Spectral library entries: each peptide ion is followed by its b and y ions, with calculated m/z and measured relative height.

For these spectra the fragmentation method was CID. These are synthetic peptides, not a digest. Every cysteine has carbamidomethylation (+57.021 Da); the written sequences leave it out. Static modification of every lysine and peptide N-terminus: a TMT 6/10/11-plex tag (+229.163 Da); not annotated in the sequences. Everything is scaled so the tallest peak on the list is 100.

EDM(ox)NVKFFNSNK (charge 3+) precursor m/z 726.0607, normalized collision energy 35
474.24:100 [b2]
596.33:33 [b6²⁺]
671.90:33 [y7²⁺]
691.39:33 [y4]
851.97:67 [y10²⁺]

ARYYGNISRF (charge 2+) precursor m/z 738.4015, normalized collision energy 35
301.21:10 [b1]
409.22:5 [y3]
457.31:14 [b2]
477.75:14 [b6²⁺]
522.30:14 [y4]
534.30:14 [b7²⁺]
577.81:19 [b8²⁺]
588.30:10 [y9²⁺]
620.37:10 [b3]
636.35:5 [y5]
655.86:100 [b9²⁺]
693.37:10 [y6]
840.46:5 [b5]
856.43:14 [y7]
954.50:19 [b6]
1019.49:38 [y8]
1067.58:14 [b7]
1154.62:19 [b8]

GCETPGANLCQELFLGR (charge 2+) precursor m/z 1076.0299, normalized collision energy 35
345.22:2 [y3]
447.22:10 [b2]
492.29:7 [y4]
576.26:46 [b3]
605.38:16 [y5]
677.31:53 [b4]
734.42:6 [y6]
737.88:2 [y13²⁺]
774.37:13 [b5]
788.40:1 [y14²⁺]
831.39:8 [b6]
852.92:2 [y15²⁺]
862.48:7 [y7]
902.42:14 [b7]
1016.47:18 [b8]
1022.51:16 [y8]
1129.55:16 [b9]
1135.59:12 [y9]
1249.64:16 [y10]
1289.58:8 [b10]
1320.67:6 [y11]
1377.69:11 [y12]
1417.64:5 [b11]
1474.75:100 [y13]
1546.68:13 [b12]
1575.79:25 [y14]
1659.77:6 [b13]
1704.84:4 [y15]
1806.84:5 [b14]
1864.87:2 [y16]
1919.92:3 [b15]
1976.94:6 [b16]

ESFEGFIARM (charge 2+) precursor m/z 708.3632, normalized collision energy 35
306.16:3 [y2]
359.21:25 [b1]
377.20:8 [y3]
412.21:10 [y7²⁺]
446.24:16 [b2]
490.28:8 [y4]
529.26:1 [y9²⁺]
593.31:30 [b3]
633.84:100 [b9²⁺]
637.35:8 [y5]
722.36:61 [b4]
779.38:41 [b5]
823.41:15 [y7]
926.45:94 [b6]
970.48:19 [y8]
1039.53:43 [b7]
1057.51:55 [y9]
1110.57:26 [b8]

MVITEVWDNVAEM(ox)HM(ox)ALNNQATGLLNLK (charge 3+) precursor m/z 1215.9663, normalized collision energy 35
358.75:4 [y4²⁺]
361.21:4 [b1]
376.28:25 [y1]
443.80:2 [y6²⁺]
460.28:10 [b2]
489.36:14 [y2]
494.32:2 [y7²⁺]
529.84:2 [y8²⁺]
573.36:14 [b3]
603.40:29 [y3]
650.89:6 [y10²⁺]
674.41:12 [b4]
716.49:20 [y4]
764.46:6 [y12²⁺]
799.97:4 [y13²⁺]
803.45:27 [b5]
829.57:10 [y5]
873.49:18 [y14²⁺]
886.59:31 [y6]
902.52:43 [b6]
942.02:20 [y15²⁺]
950.96:12 [b14²⁺]
987.64:39 [y7]
1015.54:14 [y16²⁺]
1024.48:18 [b15²⁺]
1058.68:33 [y8]
1060.00:24 [b16²⁺]
1080.06:43 [y17²⁺]
1088.60:20 [b7]
1115.58:14 [y18²⁺]
1116.54:25 [b17²⁺]
1165.11:20 [y19²⁺]
1173.56:100 [b18²⁺]
1186.74:35 [y9]
1203.63:18 [b8]
1222.14:4 [y20²⁺]
1230.58:8 [b19²⁺]
1279.65:8 [y21²⁺]
1294.61:12 [b20²⁺]
1300.78:27 [y10]
1317.67:14 [b9]
1330.13:10 [b21²⁺]
1372.69:14 [y22²⁺]
1380.65:12 [b22²⁺]
1409.16:6 [b23²⁺]
1414.82:35 [y11]
1416.74:33 [b10]
1422.22:6 [y23²⁺]
1465.71:14 [b24²⁺]
1486.74:6 [y24²⁺]
1487.78:16 [b11]
1522.25:6 [b25²⁺]
1527.91:24 [y12]
1537.27:4 [y25²⁺]
1579.27:8 [b26²⁺]
1593.81:6 [y26²⁺]
1598.94:22 [y13]
1616.82:18 [b12]
1635.81:12 [b27²⁺]
1643.34:2 [y27²⁺]
1745.98:22 [y14]
1763.85:6 [b13]
1900.91:2 [b14]

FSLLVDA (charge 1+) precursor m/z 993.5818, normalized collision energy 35
377.24:5 [b1]
464.27:8 [b2]
577.35:25 [b3]
690.44:60 [b4]
789.51:59 [b5]
904.53:100 [b6]

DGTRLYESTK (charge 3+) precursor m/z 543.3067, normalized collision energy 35
188.64:2 [y1²⁺]
330.19:17 [b4²⁺]
345.20:24 [b1]
376.28:32 [y1]
386.73:3 [b5²⁺]
402.22:5 [b2]
428.73:2 [y5²⁺]
468.26:8 [b6²⁺]
477.32:24 [y2]
485.28:5 [y6²⁺]
503.27:5 [b3]
532.78:44 [b7²⁺]
563.33:6 [y7²⁺]
564.36:60 [y3]
576.30:6 [b8²⁺]
613.85:10 [y8²⁺]
626.82:10 [b9²⁺]
642.36:100 [y9²⁺]
659.37:2 [b4]
693.40:22 [y4]
772.45:2 [b5]
856.46:10 [y5]
969.55:8 [y6]

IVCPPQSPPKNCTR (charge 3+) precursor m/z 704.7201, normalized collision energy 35
343.25:26 [b1]
436.20:1 [y3]
442.32:24 [b2]
454.25:2 [y5²⁺]
502.78:5 [y6²⁺]
550.24:6 [y4]
551.31:46 [y7²⁺]
594.82:25 [y8²⁺]
602.35:74 [b3]
658.85:7 [y9²⁺]
699.41:6 [b4]
707.38:3 [y10²⁺]
755.90:100 [y11²⁺]
781.96:7 [b10²⁺]
796.46:3 [b5]
835.92:41 [y12²⁺]
838.98:5 [b11²⁺]
885.45:55 [y13²⁺]
907.50:3 [y5]
919.00:3 [b12²⁺]
924.52:15 [b6]
969.52:24 [b13²⁺]
1004.55:8 [y6]
1011.55:16 [b7]
1101.60:26 [y7]
1108.60:1 [b8]
1188.64:13 [y8]
1316.69:2 [y9]
1413.75:4 [y10]
1510.80:5 [y11]

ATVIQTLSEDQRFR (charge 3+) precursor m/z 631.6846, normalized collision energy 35
239.65:1 [y3²⁺]
301.21:4 [b1]
303.68:100 [y4²⁺]
322.19:12 [y2]
361.19:13 [y5²⁺]
402.26:8 [b2]
425.71:2 [y6²⁺]
469.23:7 [y7²⁺]
478.29:1 [y3]
501.32:42 [b3]
525.77:3 [y8²⁺]
576.29:5 [y9²⁺]
606.35:12 [y4]
614.41:42 [b4]
640.32:1 [y10²⁺]
696.87:6 [y11²⁺]
721.37:3 [y5]
742.47:21 [b5]
746.40:5 [y12²⁺]
786.43:29 [b12²⁺]
796.92:19 [y13²⁺]
843.51:16 [b6]
850.42:3 [y6]
859.97:20 [b13²⁺]
937.45:5 [y7]
956.60:5 [b7]
1043.63:3 [b8]
1172.67:3 [b9]
1287.70:29 [b10]